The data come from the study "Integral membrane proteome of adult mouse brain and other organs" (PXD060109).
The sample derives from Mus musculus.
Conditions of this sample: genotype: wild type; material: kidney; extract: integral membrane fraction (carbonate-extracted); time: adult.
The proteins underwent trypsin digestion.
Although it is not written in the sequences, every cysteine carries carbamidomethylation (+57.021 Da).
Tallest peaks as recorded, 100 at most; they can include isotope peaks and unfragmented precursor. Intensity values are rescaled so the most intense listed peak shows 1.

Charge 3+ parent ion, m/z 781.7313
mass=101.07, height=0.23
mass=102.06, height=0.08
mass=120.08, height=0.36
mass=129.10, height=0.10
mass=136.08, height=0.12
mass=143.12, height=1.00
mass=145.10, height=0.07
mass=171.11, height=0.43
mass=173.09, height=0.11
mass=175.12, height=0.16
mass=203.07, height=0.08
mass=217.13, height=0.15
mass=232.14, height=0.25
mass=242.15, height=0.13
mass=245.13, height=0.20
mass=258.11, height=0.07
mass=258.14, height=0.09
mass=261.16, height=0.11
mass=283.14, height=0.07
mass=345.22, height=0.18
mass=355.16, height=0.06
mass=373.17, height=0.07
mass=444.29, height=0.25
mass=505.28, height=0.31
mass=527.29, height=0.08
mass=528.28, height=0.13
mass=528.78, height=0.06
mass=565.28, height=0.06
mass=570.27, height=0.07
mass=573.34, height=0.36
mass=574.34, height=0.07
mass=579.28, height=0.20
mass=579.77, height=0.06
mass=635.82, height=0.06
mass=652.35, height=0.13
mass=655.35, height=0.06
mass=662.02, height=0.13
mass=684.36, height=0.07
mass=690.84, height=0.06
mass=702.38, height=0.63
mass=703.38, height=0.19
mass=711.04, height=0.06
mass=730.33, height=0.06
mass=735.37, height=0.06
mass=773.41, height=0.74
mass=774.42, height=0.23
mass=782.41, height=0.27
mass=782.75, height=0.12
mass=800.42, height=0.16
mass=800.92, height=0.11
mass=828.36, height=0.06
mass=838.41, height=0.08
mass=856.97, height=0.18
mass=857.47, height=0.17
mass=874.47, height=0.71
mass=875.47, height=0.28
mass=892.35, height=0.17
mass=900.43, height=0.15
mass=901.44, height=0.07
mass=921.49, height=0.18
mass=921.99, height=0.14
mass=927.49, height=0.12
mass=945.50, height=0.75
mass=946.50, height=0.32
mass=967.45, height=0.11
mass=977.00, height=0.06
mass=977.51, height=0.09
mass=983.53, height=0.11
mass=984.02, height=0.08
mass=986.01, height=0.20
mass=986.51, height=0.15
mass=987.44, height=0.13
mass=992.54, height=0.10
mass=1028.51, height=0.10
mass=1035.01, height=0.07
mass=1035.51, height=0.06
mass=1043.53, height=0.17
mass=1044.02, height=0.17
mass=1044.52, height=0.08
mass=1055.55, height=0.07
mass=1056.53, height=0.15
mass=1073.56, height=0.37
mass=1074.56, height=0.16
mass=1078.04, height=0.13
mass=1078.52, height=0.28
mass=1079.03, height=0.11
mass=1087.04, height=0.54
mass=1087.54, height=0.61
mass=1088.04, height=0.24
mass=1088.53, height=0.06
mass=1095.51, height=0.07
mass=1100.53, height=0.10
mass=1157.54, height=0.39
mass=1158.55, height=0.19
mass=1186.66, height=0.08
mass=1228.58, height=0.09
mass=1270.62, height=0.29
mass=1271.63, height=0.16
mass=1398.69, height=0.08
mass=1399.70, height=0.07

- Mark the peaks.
  175.12 -> y1 +R, 232.14 -> y2 +G, 345.22 -> y3 +L, 444.29 -> y4 +V, 573.34 -> y5 +E, 702.38 -> y6 +E, 773.41 -> y7 +A, 874.47 -> y8 +T, 945.50 -> y9 +A, 1073.56 -> y10 +Q, 800.42 -> y14++, 856.97 -> y15++ +L, 921.49 -> y16++ +E, 986.01 -> y17++ +E, 1043.53 -> y18++ +D, 1087.04 -> y19++ +S, 171.11 -> b2 +GL, 258.14 -> b3 +S, 373.17 -> b4 +D, 900.43 -> b8, 1028.51 -> b9 +Q, 1157.54 -> b10 +E, 579.28 -> b10++, 1270.62 -> b11 +L, 635.82 -> b11++, 1398.69 -> b12 +Q, 735.37 -> b13++ +A, 1056.53 -> b19++, 684.36 -> y6-H2O, 927.49 -> y9-H2O, 1055.55 -> y10-H2O, 528.28 -> y10-H2O++, 977.00 -> y17-H2O++, 1078.04 -> y19-H2O++, 1078.52 -> y19-NH3++, 355.16 -> b4-H2O, 570.27 -> b10-H2O++, 690.84 -> b12-H2O++, 143.12 -> a2, 145.10 -> AT-CO internal, 173.09 -> AT internal, 203.07 -> SD internal, 242.15 -> LQ internal, 258.11 -> QE internal, 527.29 -> ELRQ internal, 101.07 -> immonium Q, 102.06 -> immonium E, 574.34 -> y5 M+1, 579.77 -> b10++ M+1, 703.38 -> y6 M+1, 774.42 -> y7 M+1, 800.92 -> y14++ M+1, 857.47 -> y15++ M+1, 875.47 -> y8 M+1, 901.44 -> b8 M+1, 921.99 -> y16++ M+1, 946.50 -> y9 M+1, 977.51 -> y17-H2O++ M+1, 986.51 -> y17++ M+1, 1044.02 -> y18++ M+1, 1044.52 -> y18++ M+2, 1074.56 -> y10 M+1, 1087.54 -> y19++ M+1, 1088.04 -> y19++ M+2, 1088.53 -> y19++ M+3, 1158.55 -> b10 M+1, 1271.63 -> b11 M+1, 1399.70 -> b12 M+1

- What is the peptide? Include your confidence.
  GLSDEELRQELQATAEEVLGR
P(correct): 99%
Could also be: none
Likely interfering peptide: TM[Oxidation]M[Oxidation]YYGLPFIQEADFPFNK (3+, m/z 782.03): 261.16 -> y2, 505.28 -> y4, 652.35 -> y5, 838.41 -> y7, 892.35 -> b7, 967.45 -> y8, 1095.51 -> y9